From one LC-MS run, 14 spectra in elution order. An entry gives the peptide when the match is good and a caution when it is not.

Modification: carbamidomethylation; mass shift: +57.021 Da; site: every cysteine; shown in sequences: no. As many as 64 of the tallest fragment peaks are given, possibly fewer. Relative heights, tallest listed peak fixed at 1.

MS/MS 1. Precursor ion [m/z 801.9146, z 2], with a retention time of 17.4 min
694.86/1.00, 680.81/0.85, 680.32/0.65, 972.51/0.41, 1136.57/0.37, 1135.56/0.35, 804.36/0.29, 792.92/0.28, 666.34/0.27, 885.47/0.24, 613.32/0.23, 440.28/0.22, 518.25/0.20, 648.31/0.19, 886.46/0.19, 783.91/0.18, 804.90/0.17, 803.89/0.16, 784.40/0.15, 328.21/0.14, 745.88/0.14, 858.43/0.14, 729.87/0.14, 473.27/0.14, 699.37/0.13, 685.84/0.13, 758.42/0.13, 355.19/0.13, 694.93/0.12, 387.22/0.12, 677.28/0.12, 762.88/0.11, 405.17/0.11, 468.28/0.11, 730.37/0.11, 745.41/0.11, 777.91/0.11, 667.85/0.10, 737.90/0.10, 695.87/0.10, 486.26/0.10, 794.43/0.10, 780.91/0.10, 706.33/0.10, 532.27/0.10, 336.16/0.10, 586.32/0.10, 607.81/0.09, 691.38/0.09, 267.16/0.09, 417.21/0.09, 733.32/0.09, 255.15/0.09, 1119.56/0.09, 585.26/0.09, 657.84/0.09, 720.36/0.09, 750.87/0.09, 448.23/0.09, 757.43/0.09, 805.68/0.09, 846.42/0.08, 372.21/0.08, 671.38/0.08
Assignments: 757.43 = y7, 885.47 = y8 +Q, 972.51 = y9 +S, 1135.56 = y10 +Y, 666.34 = y12(2+) +PV, 694.86 = y13(2+) +G, 468.28 = b5, 846.42 = b8 +YSQ, 657.84 = y12-NH3(2+), 685.84 = y13-H2O(2+), 613.32 = b6-H2O, 720.36 = b14-NH3(2+), 792.92 = parent-H2O(2+), 355.19 = internal-TGPV, 417.21 = internal-GPVY, 1136.57 = y10 13C
Peptide matches:
- LTGPVYSQSTALTHK (0.85)
PTMs: none | Elemental formula: C71H115N19O23 | Intensity explained: 35% | Bonds covered: 6 of 14 | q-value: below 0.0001 | Measured neutral mass: 1601.815 Da

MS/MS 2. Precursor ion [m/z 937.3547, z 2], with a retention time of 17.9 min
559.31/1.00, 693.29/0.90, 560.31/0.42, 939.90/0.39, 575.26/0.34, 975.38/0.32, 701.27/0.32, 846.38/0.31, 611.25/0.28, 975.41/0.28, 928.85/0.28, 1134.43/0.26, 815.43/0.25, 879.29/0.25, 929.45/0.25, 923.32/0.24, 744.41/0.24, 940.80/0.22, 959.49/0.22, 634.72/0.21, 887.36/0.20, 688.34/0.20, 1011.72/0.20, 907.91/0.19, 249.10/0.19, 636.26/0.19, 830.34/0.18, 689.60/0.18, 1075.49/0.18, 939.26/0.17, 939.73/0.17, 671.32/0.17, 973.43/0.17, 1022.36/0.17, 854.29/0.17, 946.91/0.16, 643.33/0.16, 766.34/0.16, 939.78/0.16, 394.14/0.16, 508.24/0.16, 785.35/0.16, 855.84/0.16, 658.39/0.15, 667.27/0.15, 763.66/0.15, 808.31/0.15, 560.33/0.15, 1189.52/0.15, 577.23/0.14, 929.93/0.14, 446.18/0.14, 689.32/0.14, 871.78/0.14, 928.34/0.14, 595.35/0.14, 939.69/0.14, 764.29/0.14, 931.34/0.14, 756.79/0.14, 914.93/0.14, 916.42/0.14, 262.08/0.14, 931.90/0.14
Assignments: 693.29 = y6, 830.34 = y7 +H, 1134.43 = y10 +CSG, 764.29 = y13(2+) +EYT, 928.85 = parent-NH3(2+)
Peptide matches:
- VCSEYTCSGHGVCDSR (0.40)
Measured neutral mass: 1872.695 Da

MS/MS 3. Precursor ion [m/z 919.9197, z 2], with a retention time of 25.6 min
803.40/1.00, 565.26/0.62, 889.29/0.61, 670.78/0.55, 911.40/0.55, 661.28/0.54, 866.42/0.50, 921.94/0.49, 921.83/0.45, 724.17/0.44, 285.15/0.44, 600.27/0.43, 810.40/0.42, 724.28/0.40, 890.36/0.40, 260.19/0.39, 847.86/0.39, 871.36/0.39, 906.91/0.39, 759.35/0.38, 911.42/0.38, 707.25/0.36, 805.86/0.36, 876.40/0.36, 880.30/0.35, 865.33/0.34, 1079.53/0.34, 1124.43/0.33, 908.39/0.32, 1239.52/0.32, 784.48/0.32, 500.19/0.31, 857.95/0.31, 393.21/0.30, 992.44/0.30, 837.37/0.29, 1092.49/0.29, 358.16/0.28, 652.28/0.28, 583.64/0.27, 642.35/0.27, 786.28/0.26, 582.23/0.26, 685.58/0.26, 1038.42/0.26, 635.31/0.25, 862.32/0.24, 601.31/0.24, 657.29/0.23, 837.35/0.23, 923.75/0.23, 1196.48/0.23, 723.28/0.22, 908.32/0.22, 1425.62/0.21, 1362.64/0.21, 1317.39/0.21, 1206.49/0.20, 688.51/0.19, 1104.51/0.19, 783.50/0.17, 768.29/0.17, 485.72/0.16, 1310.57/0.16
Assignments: 393.21 = y3 +M[Oxidation]VK, 635.31 = y5 +NQ, 803.40 = y7 +PA, 1079.53 = y9 +FE, 1239.52 = y10 +C, 1310.57 = y11 +A, 890.36 = b8-NH3, 911.42 = parent-NH3(2+)
Peptide matches:
- AEITNACFEPANQM[Oxidation]VK (0.60)
Measured neutral mass: 1837.825 Da

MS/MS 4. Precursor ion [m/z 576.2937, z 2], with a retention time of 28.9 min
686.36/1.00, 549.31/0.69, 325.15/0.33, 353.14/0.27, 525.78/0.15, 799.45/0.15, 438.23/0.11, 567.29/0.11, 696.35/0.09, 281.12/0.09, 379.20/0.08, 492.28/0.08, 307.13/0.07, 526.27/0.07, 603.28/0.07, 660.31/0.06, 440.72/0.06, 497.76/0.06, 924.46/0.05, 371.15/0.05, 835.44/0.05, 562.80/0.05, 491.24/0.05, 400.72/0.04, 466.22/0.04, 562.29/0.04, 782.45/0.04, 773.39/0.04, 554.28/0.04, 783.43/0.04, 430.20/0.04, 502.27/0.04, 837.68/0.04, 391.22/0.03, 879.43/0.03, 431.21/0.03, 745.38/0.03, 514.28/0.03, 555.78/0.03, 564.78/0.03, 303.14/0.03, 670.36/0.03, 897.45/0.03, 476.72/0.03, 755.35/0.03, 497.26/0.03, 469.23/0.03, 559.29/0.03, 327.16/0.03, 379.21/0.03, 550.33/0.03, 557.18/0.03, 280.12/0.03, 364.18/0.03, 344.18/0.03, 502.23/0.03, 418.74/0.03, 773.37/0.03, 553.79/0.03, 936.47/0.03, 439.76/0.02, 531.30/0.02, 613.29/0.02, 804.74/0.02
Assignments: 379.21 = y3 +FGR, 492.28 = y4 +L, 549.31 = y5 +G, 686.36 = y6 +H, 799.45 = y7 +L, 497.26 = y9(2+) +PN[Ammonia-loss], 525.78 = y10(2+) +G, 353.14 = b4, 466.22 = b5 +L, 603.28 = b6 +H, 660.31 = b7 +G, 773.39 = b8 +L, 879.43 = y8-NH3, 325.15 = a4, 438.23 = a5, 567.29 = parent-H2O(2+)
Peptide matches:
- TGPN[Ammonia-loss]LHGLFGR (0.75)
Measured neutral mass: 1150.573 Da

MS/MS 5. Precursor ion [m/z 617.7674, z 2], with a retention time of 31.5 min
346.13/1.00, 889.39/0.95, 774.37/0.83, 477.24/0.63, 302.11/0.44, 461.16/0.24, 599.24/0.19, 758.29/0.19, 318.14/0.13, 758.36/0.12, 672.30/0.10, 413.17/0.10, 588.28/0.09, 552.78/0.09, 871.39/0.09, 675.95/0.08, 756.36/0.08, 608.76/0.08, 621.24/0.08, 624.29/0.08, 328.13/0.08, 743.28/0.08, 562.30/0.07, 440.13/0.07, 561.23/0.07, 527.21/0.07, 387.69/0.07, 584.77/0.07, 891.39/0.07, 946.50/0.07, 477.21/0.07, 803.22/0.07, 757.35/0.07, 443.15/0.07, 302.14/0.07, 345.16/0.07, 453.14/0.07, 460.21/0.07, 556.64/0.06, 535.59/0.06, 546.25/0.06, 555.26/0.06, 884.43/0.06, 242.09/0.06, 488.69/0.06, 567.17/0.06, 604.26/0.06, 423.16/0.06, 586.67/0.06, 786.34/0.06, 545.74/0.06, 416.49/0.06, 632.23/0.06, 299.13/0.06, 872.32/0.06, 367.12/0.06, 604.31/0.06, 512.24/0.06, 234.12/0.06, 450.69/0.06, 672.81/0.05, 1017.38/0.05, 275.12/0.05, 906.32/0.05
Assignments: 477.24 = y4, 774.37 = y7 +PAE, 387.69 = y7(2+), 889.39 = y8 +D, 346.13 = b3 +TN[Ammonia-loss]F, 461.16 = b4 +D, 758.29 = b7 +PAE, 756.36 = y7-H2O, 871.39 = y8-H2O, 328.13 = b3-H2O, 443.15 = b4-H2O, 608.76 = parent-H2O(2+)
Peptide matches:
- TN[Ammonia-loss]FDPAEWGSK (0.40)
Measured neutral mass: 1233.520 Da

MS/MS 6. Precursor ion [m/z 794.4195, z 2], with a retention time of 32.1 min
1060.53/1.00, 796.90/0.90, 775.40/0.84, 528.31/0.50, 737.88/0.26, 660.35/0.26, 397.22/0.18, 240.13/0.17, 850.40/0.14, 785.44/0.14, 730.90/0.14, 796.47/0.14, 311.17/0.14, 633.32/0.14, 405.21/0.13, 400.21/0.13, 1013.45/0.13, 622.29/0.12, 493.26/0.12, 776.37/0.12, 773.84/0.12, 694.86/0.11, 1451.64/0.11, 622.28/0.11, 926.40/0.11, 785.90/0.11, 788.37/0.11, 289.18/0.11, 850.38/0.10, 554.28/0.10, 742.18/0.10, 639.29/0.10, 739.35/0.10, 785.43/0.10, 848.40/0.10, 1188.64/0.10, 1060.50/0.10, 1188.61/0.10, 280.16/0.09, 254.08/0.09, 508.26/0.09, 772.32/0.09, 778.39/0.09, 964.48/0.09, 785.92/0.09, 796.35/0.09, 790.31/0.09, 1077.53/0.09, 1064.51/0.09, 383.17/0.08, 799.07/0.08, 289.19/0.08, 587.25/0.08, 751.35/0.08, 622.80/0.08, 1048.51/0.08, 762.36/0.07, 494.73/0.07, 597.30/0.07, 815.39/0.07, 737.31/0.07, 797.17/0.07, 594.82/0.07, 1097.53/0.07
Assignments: 622.29 = y5, 737.31 = y6 +D, 850.40 = y7 +L, 1060.53 = y9 +PL, 1188.64 = y10 +K, 594.82 = y10(2+), 737.88 = y13(2+) +SAQ, 400.21 = b4, 528.31 = b5 +K, 785.43 = parent-H2O(2+), 785.92 = parent-NH3(2+), 554.28 = internal-PLLDD
Peptide matches:
- LSAQKPLLDDGQFR (0.90)
PTMs: none | Elemental formula: C70H114N20O22 | Intensity explained: 28% | Bonds covered: 6 of 13 | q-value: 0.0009 | Measured neutral mass: 1586.824 Da

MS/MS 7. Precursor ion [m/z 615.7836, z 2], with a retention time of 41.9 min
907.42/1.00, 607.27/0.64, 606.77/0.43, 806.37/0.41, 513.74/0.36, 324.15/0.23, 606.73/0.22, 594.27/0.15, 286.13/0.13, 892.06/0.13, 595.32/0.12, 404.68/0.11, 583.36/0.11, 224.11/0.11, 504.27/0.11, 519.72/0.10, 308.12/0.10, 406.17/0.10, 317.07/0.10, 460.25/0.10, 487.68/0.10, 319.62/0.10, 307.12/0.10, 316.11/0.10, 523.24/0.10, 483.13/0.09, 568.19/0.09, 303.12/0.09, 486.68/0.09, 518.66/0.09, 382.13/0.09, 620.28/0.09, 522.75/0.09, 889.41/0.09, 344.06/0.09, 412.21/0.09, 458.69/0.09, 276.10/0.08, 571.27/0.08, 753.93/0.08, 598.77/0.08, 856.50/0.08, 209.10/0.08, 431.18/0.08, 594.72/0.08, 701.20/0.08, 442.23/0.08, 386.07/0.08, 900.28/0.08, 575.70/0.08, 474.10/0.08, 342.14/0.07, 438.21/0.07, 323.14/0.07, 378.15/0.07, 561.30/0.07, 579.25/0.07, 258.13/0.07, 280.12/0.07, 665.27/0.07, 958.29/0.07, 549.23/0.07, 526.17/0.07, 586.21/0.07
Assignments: 460.25 = y4, 806.37 = y7 +SMQ, 907.42 = y8 +T, 522.75 = y9(2+) +H, 324.15 = b2 +WH, 442.23 = y4-H2O, 571.27 = y5-NH3, 889.41 = y8-H2O, 513.74 = y9-H2O(2+), 519.72 = b9-H2O(2+), 606.77 = parent-H2O(2+), 607.27 = parent-NH3(2+)
Peptide matches:
- WHTSMQVADR (0.70)
Measured neutral mass: 1229.553 Da

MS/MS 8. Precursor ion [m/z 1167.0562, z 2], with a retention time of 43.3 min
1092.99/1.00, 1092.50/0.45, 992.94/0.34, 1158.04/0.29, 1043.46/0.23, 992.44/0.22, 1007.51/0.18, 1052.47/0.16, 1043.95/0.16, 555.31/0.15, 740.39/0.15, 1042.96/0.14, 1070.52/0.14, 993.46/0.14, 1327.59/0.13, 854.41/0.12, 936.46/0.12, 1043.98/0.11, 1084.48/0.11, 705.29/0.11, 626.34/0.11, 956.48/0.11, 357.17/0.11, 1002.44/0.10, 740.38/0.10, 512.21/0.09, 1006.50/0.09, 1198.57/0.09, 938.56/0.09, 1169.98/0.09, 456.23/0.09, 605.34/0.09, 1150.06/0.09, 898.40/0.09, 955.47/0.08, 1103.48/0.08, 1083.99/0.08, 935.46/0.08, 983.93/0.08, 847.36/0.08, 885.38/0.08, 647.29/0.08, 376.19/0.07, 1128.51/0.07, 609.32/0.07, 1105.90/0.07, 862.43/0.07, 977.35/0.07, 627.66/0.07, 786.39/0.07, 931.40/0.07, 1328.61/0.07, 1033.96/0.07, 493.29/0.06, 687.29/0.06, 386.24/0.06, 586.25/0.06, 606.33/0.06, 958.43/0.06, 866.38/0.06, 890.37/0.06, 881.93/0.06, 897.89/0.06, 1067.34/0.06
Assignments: 605.34 = y6, 935.46 = y10, 1006.50 = y11 +A, 555.31 = b5, 626.34 = b6 +A, 740.39 = b7 +N, 854.41 = b8 +N, 955.47 = b9 +T, 1198.57 = b11 +NE, 1327.59 = b12 +E, 609.32 = b6-NH3, 1158.04 = parent-H2O(2+)
Peptide matches:
- LVQDVANNTNEEAGDGTTTATVL (0.90)
PTMs: none | Elemental formula: C95H157N27O41 | Intensity explained: 18% | Bonds covered: 9 of 22 | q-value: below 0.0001 | Measured neutral mass: 2332.098 Da

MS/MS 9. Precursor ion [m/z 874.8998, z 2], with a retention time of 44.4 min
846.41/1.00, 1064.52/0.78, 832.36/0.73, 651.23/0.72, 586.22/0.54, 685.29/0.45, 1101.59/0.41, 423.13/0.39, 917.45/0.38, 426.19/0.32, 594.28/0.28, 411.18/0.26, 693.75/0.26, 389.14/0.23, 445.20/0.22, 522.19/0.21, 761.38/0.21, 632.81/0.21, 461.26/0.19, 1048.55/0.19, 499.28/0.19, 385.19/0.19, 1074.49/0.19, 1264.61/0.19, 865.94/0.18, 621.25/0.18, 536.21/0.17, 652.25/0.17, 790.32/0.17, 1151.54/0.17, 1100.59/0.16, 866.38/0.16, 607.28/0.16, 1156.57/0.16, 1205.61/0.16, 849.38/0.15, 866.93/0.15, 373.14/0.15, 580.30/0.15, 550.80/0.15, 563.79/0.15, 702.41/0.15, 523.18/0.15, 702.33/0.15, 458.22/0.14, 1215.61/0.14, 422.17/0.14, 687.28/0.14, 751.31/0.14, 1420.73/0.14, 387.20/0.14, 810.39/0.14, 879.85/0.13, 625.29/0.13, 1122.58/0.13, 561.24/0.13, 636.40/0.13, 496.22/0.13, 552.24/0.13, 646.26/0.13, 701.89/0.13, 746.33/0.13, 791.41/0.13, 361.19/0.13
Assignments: 846.41 = y8, 917.45 = y9 +A, 1064.52 = y10 +F, 426.19 = b4, 586.22 = b5 +C, 685.29 = b6 +V, 832.36 = b7 +F
Peptide matches:
- [Delta:H(2)C(2)]-LGDNCVFAPADVTSEK (0.40)
Measured neutral mass: 1747.785 Da

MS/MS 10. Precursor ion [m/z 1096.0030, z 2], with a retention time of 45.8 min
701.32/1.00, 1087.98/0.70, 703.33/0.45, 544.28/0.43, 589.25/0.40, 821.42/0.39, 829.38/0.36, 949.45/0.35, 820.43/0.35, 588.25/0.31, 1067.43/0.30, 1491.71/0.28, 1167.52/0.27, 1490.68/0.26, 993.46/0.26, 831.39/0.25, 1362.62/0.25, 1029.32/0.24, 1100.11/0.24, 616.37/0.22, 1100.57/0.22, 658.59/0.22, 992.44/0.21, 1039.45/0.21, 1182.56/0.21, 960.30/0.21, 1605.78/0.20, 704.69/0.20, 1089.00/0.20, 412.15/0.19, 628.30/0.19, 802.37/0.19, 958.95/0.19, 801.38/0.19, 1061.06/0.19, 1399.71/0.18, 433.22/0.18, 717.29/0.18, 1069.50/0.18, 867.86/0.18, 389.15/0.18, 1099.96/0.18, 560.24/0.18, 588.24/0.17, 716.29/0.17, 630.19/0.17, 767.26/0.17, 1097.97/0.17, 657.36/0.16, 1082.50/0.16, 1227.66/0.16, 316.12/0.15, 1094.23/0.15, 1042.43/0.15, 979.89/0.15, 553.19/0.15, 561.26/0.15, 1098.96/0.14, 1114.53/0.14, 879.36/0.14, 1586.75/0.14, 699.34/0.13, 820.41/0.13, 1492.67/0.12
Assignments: 544.28 = y5, 657.36 = y6 +L, 820.43 = y7 +Y, 949.45 = y8 +E, 1362.62 = y11 +YSY, 1490.68 = y12 +Q, 802.37 = y13(2+) +I, 1039.45 = y17(2+), 389.15 = b3 +ICD, 588.24 = b5 +AQ, 701.32 = b6 +I, 829.38 = b7 +Q, 992.44 = b8 +Y, 1182.56 = y10-NH3, 1586.75 = y13-NH3, 801.38 = a7
Peptide matches:
- ICDAQIQYSYEYLGNTPR (0.99)
PTMs: only the fixed ones | Elemental formula: C96H143N25O32S | Intensity explained: 31% | Bonds covered: 10 of 17 | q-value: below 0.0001 | Measured neutral mass: 2189.991 Da

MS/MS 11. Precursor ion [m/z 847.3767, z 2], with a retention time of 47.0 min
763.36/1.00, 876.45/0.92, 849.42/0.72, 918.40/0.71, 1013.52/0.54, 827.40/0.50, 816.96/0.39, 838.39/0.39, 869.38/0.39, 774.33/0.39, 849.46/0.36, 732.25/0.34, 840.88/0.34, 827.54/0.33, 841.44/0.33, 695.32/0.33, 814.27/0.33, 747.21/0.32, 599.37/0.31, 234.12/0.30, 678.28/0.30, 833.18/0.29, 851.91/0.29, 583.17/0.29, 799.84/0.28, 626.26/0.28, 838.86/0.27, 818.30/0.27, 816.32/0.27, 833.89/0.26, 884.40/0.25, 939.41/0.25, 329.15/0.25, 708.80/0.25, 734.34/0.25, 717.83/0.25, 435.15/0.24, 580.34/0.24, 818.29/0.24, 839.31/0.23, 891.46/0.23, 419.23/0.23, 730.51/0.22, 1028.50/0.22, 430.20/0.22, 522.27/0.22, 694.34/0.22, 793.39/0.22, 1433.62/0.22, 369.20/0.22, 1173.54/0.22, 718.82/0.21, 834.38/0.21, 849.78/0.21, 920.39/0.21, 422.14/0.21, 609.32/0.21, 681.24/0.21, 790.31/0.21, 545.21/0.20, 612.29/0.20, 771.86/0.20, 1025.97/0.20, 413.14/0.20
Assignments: 763.36 = y7, 876.45 = y8 +L, 1013.52 = y9 +H, 1173.54 = y10 +C, 422.14 = b3 +NFC, 681.24 = b5 +VC, 818.30 = b6 +H, 234.12 = a2, 838.86 = parent-NH3(2+)
Peptide matches:
- NFCVCHLATGDMLR (0.70)
Measured neutral mass: 1692.739 Da

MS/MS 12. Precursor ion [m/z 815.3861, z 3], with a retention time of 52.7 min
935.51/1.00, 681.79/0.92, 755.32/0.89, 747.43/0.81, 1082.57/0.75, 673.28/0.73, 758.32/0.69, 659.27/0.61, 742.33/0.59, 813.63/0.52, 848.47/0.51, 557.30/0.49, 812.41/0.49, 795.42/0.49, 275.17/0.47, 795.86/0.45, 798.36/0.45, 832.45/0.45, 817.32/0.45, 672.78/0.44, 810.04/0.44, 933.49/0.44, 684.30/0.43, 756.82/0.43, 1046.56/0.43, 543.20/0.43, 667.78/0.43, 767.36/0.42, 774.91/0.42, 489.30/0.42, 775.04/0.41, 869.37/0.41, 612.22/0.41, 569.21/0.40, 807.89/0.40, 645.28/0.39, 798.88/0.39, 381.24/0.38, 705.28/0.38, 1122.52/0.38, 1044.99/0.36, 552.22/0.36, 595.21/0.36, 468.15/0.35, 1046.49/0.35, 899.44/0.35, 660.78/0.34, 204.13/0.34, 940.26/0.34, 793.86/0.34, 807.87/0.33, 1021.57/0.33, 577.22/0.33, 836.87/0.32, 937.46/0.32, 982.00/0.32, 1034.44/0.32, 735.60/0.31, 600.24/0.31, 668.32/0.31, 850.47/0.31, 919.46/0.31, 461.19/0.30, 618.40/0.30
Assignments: 204.13 = y2 +GK, 275.17 = y3 +A, 489.30 = y5 +IT, 747.43 = y7 +SK[Carbamyl], 848.47 = y8 +T, 935.51 = y9 +S, 1082.57 = y10 +F, 812.41 = y15(2+), 681.79 = b12(2+), 755.32 = b13(2+) +F, 982.00 = y18-NH3(2+), 543.20 = b10-NH3(2+), 672.78 = b12-H2O(2+), 673.28 = b12-NH3(2+)
Peptide matches:
- GEMM[Oxidation]DLQHGSLFFSTSK[Carbamyl]ITAGK (0.25)
- GEM[Oxidation]MDLQHGSLFFSTSK[Carbamyl]ITAGK (0.15)
Measured neutral mass: 2443.136 Da

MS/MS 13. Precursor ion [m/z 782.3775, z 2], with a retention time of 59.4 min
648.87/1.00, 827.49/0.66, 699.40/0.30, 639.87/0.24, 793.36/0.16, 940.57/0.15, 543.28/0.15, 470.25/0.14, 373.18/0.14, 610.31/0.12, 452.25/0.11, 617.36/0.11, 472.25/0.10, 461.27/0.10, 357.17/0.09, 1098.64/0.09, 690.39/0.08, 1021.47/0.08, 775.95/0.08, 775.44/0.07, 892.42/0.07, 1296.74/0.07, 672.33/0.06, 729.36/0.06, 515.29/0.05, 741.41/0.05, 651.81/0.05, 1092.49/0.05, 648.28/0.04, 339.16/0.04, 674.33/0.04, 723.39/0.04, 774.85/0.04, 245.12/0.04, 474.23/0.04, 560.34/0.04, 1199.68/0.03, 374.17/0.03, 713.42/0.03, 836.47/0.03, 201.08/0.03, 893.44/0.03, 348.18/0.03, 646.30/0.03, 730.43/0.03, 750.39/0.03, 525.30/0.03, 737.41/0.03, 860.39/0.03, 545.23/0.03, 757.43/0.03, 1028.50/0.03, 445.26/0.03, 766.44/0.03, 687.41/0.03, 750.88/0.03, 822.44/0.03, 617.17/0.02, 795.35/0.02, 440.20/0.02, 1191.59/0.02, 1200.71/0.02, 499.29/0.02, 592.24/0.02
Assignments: 545.23 = y5, 646.30 = y6 +T, 793.36 = y7 +F, 892.42 = y8 +V, 1021.47 = y9 +E, 1092.49 = y10 +A, 1191.59 = y11 +V, 245.12 = b2 +PF, 373.18 = b3 +Q, 472.25 = b4 +V, 543.28 = b5 +A, 672.33 = b6 +E, 729.36 = y7-CH4SO, 1028.50 = y10-CH4SO, 651.81 = y12-NH3(2+)
Peptide matches:
- PFQVAEVFTGHM[Oxidation]GK (0.85)
PTMs: oxidation on M12 | Elemental formula: C71H106N18O20S | Intensity explained: 19% | Bonds covered: 8 of 13 | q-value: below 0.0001 | Measured neutral mass: 1562.740 Da

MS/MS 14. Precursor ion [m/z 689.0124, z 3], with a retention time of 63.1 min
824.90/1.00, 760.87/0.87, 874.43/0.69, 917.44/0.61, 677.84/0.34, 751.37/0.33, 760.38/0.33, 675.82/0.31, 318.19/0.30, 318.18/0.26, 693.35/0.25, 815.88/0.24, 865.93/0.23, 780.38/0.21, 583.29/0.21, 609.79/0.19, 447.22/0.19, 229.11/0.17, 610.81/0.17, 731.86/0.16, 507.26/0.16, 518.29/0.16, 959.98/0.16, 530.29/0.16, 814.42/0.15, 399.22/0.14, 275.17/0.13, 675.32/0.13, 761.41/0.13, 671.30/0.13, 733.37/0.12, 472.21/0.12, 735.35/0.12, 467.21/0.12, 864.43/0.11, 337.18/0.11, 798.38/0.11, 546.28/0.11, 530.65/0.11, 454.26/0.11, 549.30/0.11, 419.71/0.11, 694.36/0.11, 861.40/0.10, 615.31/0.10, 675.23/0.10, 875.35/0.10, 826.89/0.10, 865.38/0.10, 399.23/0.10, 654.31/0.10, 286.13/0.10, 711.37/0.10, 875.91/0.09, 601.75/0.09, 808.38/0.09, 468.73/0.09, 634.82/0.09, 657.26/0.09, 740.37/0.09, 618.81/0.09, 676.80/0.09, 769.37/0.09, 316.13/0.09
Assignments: 275.17 = y2 +QK, 530.29 = y5 +T[Dehydrated]AT, 693.35 = y6 +Y, 780.38 = y7 +S, 917.44 = y8 +H, 609.79 = y11(2+) +TTV, 675.32 = y12(2+) +M, 731.86 = y13(2+) +L, 760.38 = y14(2+) +G, 824.90 = y15(2+) +E, 874.43 = y16(2+) +V, 583.29 = y16(3+), 318.18 = b3 +FGI, 546.28 = b5 +VE, 959.98 = b18(2+), 751.37 = y14-H2O(2+), 815.88 = y15-H2O(2+), 865.93 = y16-NH3(2+), 399.23 = b4-H2O, 677.84 = b13-H2O(2+), 518.29 = a5, 229.11 = internal-VE, 399.22 = internal-GIVE, 447.22 = internal-LMTT
Peptide matches:
- FGIVEGLMTTVHSYT[Dehydrated]ATQK (0.40)
- FGIVEGLMTTVHSYTAT[Dehydrated]QK (0.40)
Measured neutral mass: 2064.015 Da

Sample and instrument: The sample: organism: Macaca fascicularis; material: sperm. Cleavage enzyme: trypsin. MS/MS acquired on timsTOF Pro.